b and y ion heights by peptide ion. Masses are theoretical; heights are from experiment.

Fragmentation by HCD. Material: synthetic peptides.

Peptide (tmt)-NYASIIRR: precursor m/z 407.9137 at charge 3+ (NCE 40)
166.11:1% y2++
175.12:87% y1
222.66:3% y3++
279.20:3% y4++
322.71:4% y5++
331.22:3% y2
344.21:100% b1
358.23:4% y6++
439.76:5% y7++
444.30:6% y3
507.28:65% b2
557.39:2% y4
578.31:30% b3
644.42:5% y5
665.35:22% b4
715.46:4% y6
778.43:3% b5
878.52:2% y7
891.51:2% b6

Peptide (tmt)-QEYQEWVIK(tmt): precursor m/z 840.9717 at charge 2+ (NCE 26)
358.23:42% b1
376.28:100% y1
487.27:53% b2
489.36:70% y2
588.43:39% y3
650.33:28% b3
774.51:49% y4
778.39:33% b4
903.55:27% y5
907.44:65% b5
1031.61:23% y6
1093.52:38% b6
1192.58:67% b7
1194.67:38% y7
1305.67:64% b8
1323.71:37% y8

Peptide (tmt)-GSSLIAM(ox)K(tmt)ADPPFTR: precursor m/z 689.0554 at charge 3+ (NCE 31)
175.12:3% y1
574.34:3% b4
617.34:100% y5
631.88:1% b8++
667.40:6% b9++
687.42:2% b5
724.91:60% b10++
758.46:1% b6

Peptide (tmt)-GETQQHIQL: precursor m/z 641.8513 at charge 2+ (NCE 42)
132.10:2% y1
260.16:4% y2
287.19:3% b1
416.23:15% b2
434.24:3% y7++
455.73:24% b6++
510.30:1% y4
512.27:3% b7++
517.28:22% b3
576.30:1% b8++
645.34:61% b4
773.40:100% b5
910.46:6% b6

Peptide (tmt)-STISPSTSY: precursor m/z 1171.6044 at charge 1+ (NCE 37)
182.08:2% y1
269.11:5% y2
317.20:34% b1
370.16:2% y3
418.25:100% b2
531.33:65% b3
554.25:7% y5
618.37:67% b4
641.28:2% y6
715.42:2% b5
802.45:11% b6
903.50:6% b7
990.53:3% b8

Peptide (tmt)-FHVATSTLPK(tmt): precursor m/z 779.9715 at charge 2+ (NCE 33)
376.28:11% y1
377.24:26% b1
473.33:100% y2
514.30:52% b2
586.41:11% y3
591.86:12% y9++
613.37:33% b3
684.40:10% b4
774.49:15% y5
875.54:16% y6
946.58:44% y7
1045.65:13% y8
1086.61:18% b8
1182.70:9% y9

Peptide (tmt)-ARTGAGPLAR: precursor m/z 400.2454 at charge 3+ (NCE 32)
175.12:100% y1
228.65:25% y4++
229.16:19% b2++
246.16:15% y2
257.16:9% y5++
301.21:4% b1
359.24:20% y3
372.22:61% b6++
420.75:39% b7++
456.29:31% y4
457.31:7% b2
477.29:64% b8++
512.81:35% b9++
513.31:67% y5
584.35:16% y6
641.37:38% y7
742.42:24% y8
743.44:11% b6
953.57:5% b8

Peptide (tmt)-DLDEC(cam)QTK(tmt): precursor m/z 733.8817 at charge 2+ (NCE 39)
345.20:80% b1
376.28:42% y1
458.28:36% b2
477.32:33% y2
573.31:100% b3
605.38:21% y3
702.35:50% b4
765.41:36% y4
862.38:22% b5
894.46:61% y5
1009.48:17% y6
1122.57:27% y7

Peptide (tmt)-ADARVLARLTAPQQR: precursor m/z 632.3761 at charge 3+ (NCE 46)
175.12:94% y1
264.65:3% y4++
301.21:23% b1
303.18:11% y2
322.19:18% b4++
371.72:3% b5++
416.23:100% b2
428.27:7% b6++
431.24:6% y3
463.78:5% b7++
487.27:12% b3
528.29:42% y4
541.84:5% b8++
599.33:24% y5
643.37:6% b4
648.90:5% b10++
700.37:29% y6
732.95:7% b12++
740.45:10% y13++
796.98:3% b13++
813.46:26% y7
926.56:3% b7

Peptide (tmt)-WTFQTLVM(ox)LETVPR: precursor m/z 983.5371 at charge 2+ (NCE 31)
175.12:29% y1
272.17:49% y2
371.24:25% y3
416.25:100% b1
472.29:49% y4
517.30:56% b2
601.33:11% y5
664.37:37% b3
714.41:18% y6
792.42:47% b4
861.45:7% y7
893.47:32% b5
960.52:14% y8
1006.56:36% b6
1073.60:8% y9
1105.62:42% b7
1252.66:10% b8
1302.71:10% y11
1550.82:7% y13

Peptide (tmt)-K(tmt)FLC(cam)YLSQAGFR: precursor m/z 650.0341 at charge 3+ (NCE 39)
175.12:55% y1
294.22:35% b1++
322.19:4% y2
367.75:52% b2++
379.21:11% y3
424.29:56% b3++
450.25:19% y4
504.31:100% b4++
578.30:14% y5
585.84:79% b5++
587.43:10% b1
642.38:55% b6++
665.34:61% y6
685.90:31% b7++
734.50:6% b2
749.93:22% b8++
778.42:34% y7
785.45:12% b9++
813.96:16% b10++
847.58:5% b3
887.49:9% b11++
941.48:25% y8
1007.61:4% b4
1101.51:27% y9
1170.67:3% b5
1214.60:10% y10
1361.67:9% y11

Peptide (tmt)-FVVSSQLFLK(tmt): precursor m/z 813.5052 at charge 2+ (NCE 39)
376.28:80% y1
377.24:100% b1
476.31:82% b2
489.36:40% y2
575.38:43% b3
636.43:35% y3
662.41:19% b4
749.51:12% y4
877.50:24% b6
964.60:10% y6
990.58:19% b7
1051.63:19% y7
1137.65:13% b8
1150.70:14% y8
1249.77:9% y9
1250.73:9% b9

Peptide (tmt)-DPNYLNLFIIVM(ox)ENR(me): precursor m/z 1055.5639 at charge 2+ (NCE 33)
189.13:11% y1
303.18:19% y2
345.20:100% b1
432.22:3% y3
442.25:2% b2
556.29:10% b3
579.26:4% y4
678.32:3% y5
719.36:18% b4
791.41:5% y6
832.44:16% b5
883.47:3% y14++
904.49:5% y7
946.48:18% b6
1051.56:7% y8
1059.57:15% b7
1164.64:3% y9
1206.64:16% b8
1278.69:7% y10
1319.72:16% b9
1391.77:6% y11
1432.80:12% b10
1531.87:6% b11
1765.93:14% y14